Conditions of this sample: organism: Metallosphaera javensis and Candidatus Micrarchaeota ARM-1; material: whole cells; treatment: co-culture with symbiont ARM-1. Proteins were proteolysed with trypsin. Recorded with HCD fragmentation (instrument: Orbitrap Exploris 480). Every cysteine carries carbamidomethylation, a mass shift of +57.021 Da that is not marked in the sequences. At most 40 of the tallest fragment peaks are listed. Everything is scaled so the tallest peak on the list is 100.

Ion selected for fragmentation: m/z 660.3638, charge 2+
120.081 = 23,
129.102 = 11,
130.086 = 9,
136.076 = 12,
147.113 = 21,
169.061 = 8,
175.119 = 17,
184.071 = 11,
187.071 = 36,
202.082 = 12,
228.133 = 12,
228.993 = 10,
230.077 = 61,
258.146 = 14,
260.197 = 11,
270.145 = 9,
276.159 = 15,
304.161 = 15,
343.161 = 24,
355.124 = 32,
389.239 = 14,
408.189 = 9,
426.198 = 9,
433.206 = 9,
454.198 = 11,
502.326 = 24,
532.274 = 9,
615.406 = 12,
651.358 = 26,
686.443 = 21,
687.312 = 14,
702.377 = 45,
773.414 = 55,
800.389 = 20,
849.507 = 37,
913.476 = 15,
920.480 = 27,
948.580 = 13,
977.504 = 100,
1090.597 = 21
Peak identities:
mz,ion
147.113,y1 +K
276.159,y2 +E
389.239,y3 +L
502.326,y4 +L
615.406,y5 +I
686.443,y6 +A
849.507,y7 +Y
948.580,y8 +V
129.102,y1-H2O
130.086,y1-NH3
258.146,y2-H2O
169.061,b2-NH3
355.124,b4-NH3
454.198,b5-NH3
687.312,b7-H2O
800.389,b8-H2O
913.476,b9-H2O
651.358,p-H2O^2
343.161,internal GGEV
136.076,imm Y
Best match: QGGEVYAILLEK, probability 99%
Calculated monoisotopic mass: 1318.7133 Da
Precursor error: -0.2 ppm
Bonds covered: 8 of 11
Neutral mass: 1318.713 Da
Order taken from the database: Q1-E4